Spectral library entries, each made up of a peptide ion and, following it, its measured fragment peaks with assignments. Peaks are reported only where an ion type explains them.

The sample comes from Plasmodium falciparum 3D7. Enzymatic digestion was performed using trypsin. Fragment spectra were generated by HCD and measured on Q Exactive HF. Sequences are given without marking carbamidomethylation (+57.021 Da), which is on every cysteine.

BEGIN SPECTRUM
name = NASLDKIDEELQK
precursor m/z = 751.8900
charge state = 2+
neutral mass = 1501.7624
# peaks
129.1023 / 72 y1-H2O, 130.0863 / 37 y1-NH3
147.1128 / 54 y1, 158.0924 / 73 a2
169.0609 / 12 b2-NH3, 173.1284 / 46 int SL-CO
183.1125 / 8 int SL-H2O, 186.0871 / 100 b2
201.1230 / 17 int SL, 229.1187 / 15 int LD
242.1480 / 11 int LQ, 244.1296 / 19 int DK
245.1251 / 9 a3, 255.1086 / 60 b3-H2O
256.0925 / 9 b3-NH3, 257.1609 / 33 y2-H2O
258.1443 / 56 y2-NH3, 273.1194 / 27 b3
275.1708 / 30 y2, 316.1495 / 10 int SLD
357.2121 / 8 int LDK, 368.1934 / 17 b4-H2O
374.1182 / 11 int DEE, 388.2548 / 26 y3
487.2045 / 15 int IDEE, 501.2303 / 11 b5
517.2967 / 19 y4, 559.2887 / 10 y9(2+)
629.3207 / 10 b6, 646.3422 / 22 y5
659.3497 / 24 y11(2+), 694.8668 / 10 y12(2+)
725.3868 / 7 b7-NH3, 742.4127 / 18 b7
743.3781 / 18 prec-NH3(2+), 744.3398 / 8 y6-NH3
761.3691 / 43 y6, 857.4351 / 19 b8
874.4510 / 43 y7, 986.4755 / 10 b9
1002.5502 / 29 y8, 1100.5443 / 7 y9-NH3
1117.5778 / 47 y9, 1317.6943 / 23 y11
END SPECTRUM
Match confidence: very high, 99%